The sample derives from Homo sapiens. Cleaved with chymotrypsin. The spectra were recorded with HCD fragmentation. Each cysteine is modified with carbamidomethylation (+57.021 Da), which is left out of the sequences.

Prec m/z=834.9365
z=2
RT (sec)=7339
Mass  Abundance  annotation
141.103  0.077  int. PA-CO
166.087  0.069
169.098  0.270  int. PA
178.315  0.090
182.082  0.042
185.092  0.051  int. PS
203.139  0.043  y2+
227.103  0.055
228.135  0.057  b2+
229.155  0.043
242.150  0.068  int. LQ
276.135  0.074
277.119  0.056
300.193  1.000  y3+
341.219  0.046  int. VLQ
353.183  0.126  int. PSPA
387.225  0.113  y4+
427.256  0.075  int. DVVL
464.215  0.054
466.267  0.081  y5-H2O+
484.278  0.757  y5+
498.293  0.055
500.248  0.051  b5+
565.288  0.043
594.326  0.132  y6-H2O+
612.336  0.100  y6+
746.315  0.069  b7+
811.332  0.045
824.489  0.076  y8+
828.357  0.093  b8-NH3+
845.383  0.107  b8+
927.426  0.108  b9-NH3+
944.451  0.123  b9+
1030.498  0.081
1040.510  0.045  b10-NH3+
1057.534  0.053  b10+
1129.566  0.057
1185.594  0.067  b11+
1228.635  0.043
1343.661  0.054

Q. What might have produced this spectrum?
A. LNSNAMDVVLQPSPAL
Reliability: 99%